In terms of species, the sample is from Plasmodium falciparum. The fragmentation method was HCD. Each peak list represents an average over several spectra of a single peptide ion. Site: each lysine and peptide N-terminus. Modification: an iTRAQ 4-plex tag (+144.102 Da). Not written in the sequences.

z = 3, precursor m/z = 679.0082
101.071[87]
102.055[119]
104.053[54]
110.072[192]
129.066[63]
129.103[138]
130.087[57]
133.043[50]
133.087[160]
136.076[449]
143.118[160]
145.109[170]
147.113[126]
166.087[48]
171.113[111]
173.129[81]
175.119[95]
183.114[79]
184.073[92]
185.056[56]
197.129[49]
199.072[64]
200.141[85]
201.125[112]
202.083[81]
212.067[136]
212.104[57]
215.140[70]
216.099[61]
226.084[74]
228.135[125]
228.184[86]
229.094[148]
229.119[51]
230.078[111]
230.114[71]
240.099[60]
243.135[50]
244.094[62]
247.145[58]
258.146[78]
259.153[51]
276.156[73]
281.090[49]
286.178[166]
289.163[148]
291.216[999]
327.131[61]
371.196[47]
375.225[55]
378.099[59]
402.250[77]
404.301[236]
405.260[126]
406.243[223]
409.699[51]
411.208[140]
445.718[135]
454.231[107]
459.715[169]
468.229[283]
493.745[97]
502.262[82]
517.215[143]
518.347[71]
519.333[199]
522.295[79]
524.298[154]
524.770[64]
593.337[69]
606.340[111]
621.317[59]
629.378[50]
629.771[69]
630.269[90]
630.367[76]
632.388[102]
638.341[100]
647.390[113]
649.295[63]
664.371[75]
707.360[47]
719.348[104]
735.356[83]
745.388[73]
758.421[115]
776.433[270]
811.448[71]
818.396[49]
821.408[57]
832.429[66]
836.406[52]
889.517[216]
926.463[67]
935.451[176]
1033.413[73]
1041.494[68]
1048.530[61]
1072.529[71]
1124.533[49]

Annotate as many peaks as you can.
291.216,y1
468.229,b7-H3PO4(2+)
776.433,y5
406.243,y2
889.517,y6
519.333,y3
110.072,H immonium
935.451,b7-H3PO4
145.109,whole tag
524.298,b3
517.215,b7(2+)
411.208,b2
102.055,E immonium
758.421,y5-H2O
647.390,y4
638.341,b4
101.071,Q immonium
630.367,y4-NH3
1033.413,b7
524.770,b8-H3PO4(2+)
1048.530,b8-H3PO4
621.317,b4-NH3
821.408,b6-H3PO4
629.378,y4-H2O
707.360,b5-H3PO4
371.196,internal IEQ

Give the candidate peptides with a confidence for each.
1. HEINS[Phospho]NNIIEQLDK, almost certain

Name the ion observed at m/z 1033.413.
The ion observed at m/z 1033.413 is b7. It represents the first 7 residues (HEINSNN), charge 1+.